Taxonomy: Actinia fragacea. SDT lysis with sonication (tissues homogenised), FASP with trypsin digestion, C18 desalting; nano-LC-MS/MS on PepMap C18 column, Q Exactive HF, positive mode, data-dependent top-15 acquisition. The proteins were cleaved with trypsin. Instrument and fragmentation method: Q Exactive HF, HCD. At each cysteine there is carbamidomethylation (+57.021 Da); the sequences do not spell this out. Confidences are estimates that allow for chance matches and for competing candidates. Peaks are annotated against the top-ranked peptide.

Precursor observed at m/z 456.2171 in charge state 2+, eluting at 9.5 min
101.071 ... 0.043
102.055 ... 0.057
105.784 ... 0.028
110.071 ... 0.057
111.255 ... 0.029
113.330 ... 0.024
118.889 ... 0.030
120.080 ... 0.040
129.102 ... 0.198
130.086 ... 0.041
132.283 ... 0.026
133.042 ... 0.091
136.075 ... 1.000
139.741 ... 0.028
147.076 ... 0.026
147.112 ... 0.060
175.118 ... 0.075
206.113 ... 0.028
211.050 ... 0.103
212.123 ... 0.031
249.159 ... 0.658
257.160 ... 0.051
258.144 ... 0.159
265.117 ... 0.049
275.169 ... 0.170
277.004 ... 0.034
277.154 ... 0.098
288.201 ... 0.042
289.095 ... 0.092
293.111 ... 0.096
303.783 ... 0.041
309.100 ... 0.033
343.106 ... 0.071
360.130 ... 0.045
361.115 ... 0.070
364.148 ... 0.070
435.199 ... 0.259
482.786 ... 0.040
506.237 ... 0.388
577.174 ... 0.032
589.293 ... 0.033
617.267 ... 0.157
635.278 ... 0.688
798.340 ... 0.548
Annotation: 101.071 (immonium Q), 102.055 (immonium E), 129.102 (y1-H2O), 130.086 (y1-NH3), 133.042 (immonium C(cam)), 136.075 (immonium Y), 147.112 (y1), 249.159 (a2), 257.160 (y2-H2O), 258.144 (y2-NH3), 265.117 (int YE-CO), 275.169 (y2), 277.154 (b2), 289.095 (int CQ), 293.111 (int YE), 343.106 (int EAC-H2O), 360.130 (int ACQ), 361.115 (int EAC), 364.148 (int YEA), 435.199 (y3), 506.237 (y4), 617.267 (y5-H2O), 635.278 (y5), 798.340 (y6)
Top hit: IYEACQK, 0.99
Modifications: only the fixed ones; Calculated mass: 910.4219 Da; Precursor mass error: -2.4 ppm; From protein: 2,3-bisphosphoglycerate-independent phosphoglycerate mutase (LOC116302246, A0A6P8IKM3); Residues: 430-436